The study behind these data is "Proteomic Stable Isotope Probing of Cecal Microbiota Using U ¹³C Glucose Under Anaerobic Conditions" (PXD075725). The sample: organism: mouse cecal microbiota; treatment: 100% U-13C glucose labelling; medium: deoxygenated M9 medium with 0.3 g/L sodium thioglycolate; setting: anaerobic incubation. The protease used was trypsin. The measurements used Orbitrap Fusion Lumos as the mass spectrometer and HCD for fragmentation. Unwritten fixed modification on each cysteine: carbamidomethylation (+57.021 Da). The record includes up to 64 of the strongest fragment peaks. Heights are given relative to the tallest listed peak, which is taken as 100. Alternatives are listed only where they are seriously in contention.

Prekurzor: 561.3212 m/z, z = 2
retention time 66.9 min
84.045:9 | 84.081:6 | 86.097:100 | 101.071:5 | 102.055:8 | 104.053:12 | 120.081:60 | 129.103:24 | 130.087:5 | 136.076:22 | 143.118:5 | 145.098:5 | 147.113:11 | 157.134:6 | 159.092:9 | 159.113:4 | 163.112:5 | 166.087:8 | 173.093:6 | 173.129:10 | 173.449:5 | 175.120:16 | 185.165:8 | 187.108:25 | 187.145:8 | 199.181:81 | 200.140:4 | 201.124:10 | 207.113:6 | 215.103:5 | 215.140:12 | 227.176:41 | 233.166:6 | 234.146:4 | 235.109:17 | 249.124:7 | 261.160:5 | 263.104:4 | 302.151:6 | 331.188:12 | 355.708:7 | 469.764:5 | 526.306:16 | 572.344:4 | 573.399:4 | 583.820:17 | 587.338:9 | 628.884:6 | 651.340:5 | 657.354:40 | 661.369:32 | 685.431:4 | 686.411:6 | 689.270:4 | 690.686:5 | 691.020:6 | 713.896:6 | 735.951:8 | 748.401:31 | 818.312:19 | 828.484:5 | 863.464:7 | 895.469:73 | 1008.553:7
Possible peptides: {"LLFSPEFLR": "30%", "IIFSPEFLR": "30%", "ILFSPEFLR": "30%"}
Annotation for the leading candidate: imm E-18 84.045 | imm L/I 86.097 | imm E 102.055 | imm F 120.081 | y1 175.120 | a2 199.181 | int(FS-28) 207.113 | b2 227.176 | int(LF-28) 233.166 | int(FS) 235.109 | int(LF) 261.160 | y5(2+) 331.188 | y5 661.369 | y6 748.401 | y7 895.469 | y8 1008.553